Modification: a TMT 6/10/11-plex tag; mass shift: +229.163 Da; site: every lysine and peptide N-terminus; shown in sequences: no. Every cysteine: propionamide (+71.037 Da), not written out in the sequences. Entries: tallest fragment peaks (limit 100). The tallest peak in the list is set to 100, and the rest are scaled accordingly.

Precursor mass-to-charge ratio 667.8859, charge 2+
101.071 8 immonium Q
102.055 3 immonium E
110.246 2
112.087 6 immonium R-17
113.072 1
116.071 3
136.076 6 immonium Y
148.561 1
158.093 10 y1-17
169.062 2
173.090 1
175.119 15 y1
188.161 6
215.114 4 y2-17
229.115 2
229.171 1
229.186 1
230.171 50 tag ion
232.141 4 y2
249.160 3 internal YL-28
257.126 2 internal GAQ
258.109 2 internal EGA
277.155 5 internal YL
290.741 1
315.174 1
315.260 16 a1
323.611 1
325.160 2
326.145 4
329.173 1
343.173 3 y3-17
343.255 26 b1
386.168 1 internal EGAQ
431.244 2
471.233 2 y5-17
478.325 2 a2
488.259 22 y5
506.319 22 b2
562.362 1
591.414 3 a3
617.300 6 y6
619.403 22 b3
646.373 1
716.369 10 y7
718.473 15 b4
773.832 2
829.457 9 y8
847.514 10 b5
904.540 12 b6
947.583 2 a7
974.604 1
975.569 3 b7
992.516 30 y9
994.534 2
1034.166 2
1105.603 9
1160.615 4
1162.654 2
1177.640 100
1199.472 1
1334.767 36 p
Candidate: LYLVEGAQGR (prob. 0.99)
Elemental formula: C57[13C]4H100N15[15N]O17
Theoretical neutral mass: 1333.7557 Da
Backbone bonds with an ion: 9 of 9
Protein match: Ephrin-B3 (Efnb3, O35393)
Species: Mus musculus

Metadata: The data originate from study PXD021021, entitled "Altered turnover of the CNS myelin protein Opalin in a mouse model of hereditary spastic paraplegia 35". The biological material was derived from Mus musculus. Sample details: material: brain myelin; mixed conditions: wild type and FA2H knockout at 6, 13 and 17 months. Enzymatic digestion was performed using trypsin. For these measurements the instrument was LTQ Orbitrap Velos. These are deconvoluted peaks, so an ion of higher charge, the precursor included, can appear at its 1+ m/z.